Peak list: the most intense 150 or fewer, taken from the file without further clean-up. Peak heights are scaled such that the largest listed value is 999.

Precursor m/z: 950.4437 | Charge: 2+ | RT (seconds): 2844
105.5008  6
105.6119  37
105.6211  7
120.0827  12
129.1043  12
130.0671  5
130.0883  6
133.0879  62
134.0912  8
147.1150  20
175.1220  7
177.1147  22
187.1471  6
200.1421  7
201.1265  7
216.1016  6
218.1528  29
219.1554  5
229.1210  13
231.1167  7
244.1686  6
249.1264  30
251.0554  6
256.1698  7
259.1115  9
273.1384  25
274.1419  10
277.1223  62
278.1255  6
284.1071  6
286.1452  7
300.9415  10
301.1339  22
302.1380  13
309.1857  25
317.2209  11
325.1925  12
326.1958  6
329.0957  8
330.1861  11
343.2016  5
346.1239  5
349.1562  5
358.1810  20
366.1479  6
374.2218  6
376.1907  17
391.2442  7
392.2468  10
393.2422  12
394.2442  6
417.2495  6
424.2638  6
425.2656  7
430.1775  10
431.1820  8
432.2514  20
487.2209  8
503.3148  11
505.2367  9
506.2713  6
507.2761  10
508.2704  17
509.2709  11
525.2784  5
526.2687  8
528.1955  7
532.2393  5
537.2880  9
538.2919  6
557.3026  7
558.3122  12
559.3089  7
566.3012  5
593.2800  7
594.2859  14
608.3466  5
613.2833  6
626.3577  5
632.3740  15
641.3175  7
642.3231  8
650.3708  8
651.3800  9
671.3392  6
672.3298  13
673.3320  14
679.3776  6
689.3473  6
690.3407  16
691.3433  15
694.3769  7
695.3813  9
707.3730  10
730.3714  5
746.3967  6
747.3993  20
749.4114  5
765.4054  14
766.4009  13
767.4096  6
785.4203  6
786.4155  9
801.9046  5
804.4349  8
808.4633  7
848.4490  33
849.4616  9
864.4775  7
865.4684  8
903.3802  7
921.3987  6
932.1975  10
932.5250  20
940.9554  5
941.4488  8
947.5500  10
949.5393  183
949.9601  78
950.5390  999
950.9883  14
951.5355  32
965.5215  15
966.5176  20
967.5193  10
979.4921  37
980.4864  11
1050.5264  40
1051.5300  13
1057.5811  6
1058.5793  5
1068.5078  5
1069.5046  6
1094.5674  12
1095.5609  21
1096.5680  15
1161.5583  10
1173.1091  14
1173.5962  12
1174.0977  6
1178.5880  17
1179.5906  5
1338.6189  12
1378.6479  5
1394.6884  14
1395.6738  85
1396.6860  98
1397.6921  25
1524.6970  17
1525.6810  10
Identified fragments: 147.1150 -> y1+ | 218.1528 -> y2+ | 317.2209 -> y3+ | 432.2514 -> y4+ | 632.3740 -> y6+ | 747.3993 -> y7+ | 848.4490 -> y8+ | 979.4921 -> y9+ | 1050.5264 -> y10+ | 1178.5880 -> y11+ | 1338.6189 -> y12+ | 1524.6970 -> y14+ | 277.1223 -> b2+ | 376.1907 -> b3+ | 505.2367 -> b4+ | 921.3987 -> b8+ | 129.1043 -> y1-H2O+ | 130.0883 -> y1-NH3+ | 200.1421 -> y2-H2O+ | 201.1265 -> y2-NH3+ | 730.3714 -> y7-NH3+ | 1161.5583 -> y11-NH3+ | 259.1115 -> b2-H2O+ | 358.1810 -> b3-H2O+ | 487.2209 -> b4-H2O+ | 903.3802 -> b8-H2O+ | 249.1264 -> a2+ | 286.1452 -> internal VEG | 346.1239 -> internal GC(cam)Q | 431.1820 -> internal DSID | 120.0827 -> immonium F | 219.1554 -> y2+ iso1 | 278.1255 -> b2+ iso1 | 1051.5300 -> y10+ iso1 | 1179.5906 -> y11+ iso1
Top hit: EFVEGC(cam)QAMTDSIDVAK [very high]
Monoisotopic mass: 1898.8390 Da
Mass error: +17.8 ppm
Share of listed intensity explained: 17%
Bond coverage: 14 of 16
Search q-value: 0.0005
Order not fixed by the main ion series: E1-F2, S12-I13

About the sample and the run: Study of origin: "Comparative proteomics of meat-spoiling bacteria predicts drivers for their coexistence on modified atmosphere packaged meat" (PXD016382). For digestion, trypsin was used. Instrument used: Q Exactive HF-X. Fragmentation used: HCD.